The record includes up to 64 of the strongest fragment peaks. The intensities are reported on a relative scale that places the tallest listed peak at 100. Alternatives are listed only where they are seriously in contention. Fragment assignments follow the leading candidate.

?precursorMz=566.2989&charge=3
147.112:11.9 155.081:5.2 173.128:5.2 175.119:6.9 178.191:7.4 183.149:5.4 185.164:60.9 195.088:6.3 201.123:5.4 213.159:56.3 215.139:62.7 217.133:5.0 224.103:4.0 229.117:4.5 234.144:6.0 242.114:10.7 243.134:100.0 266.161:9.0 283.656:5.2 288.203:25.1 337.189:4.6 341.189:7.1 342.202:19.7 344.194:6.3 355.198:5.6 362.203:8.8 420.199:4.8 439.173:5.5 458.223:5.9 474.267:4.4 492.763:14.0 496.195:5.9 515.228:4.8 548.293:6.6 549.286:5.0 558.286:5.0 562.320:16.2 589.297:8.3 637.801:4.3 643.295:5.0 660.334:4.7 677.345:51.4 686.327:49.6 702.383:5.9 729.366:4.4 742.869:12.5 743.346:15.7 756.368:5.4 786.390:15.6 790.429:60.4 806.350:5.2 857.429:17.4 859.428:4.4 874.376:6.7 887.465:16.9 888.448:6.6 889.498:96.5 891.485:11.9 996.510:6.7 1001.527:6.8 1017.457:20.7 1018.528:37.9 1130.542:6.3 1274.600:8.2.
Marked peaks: y1 = 147.112, a2 = 185.164, b2 = 213.159, int PGS-H2O = 224.103, int PGS = 242.114, y2-H2O = 266.161, y5²⁺ = 283.656, y3 = 341.189, int LPGS = 355.198, int PQGH = 420.199, int PGSLC[+57.0215] = 515.228, y12²⁺ = 637.801, y13²⁺ = 686.327, y6 = 729.366, y14²⁺ = 742.869, y7 = 786.390, y8 = 857.429, y9 = 1017.457, y10 = 1130.542, y12 = 1274.600
Shortlist: {"IVLPGSLC[+57.0215]AGYPQGHK": "confident, 99%"}
Precursor error: -1.1 ppm
Share of listed intensity explained: 31%
Backbone bonds with an ion: 11 of 15
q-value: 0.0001
Source protein: Serine protease 33 (PRSS33, Q8NF86)
Location: 209-224
Order not fixed by the main ion series: I1-V2, G5-S6, P12-Q13, G14-H15
Further peaks fit a co-eluting peptide: IEVLDSLQSK, 2+, precursor 566.32. Ions: y2 = 234.144, b2 = 243.134, b3 = 342.202, y3 = 362.203, y5 = 562.320, y6 = 677.345, y7 = 790.429, y8 = 889.498

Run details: The sample is from Homo sapiens. Conditions of this sample: material: retinal pigment epithelium, organelle-enriched fraction; clinical group: no AMD (Minnesota Grading System stage 1). The protease here was trypsin. For these measurements the instrument was Orbitrap Fusion Lumos.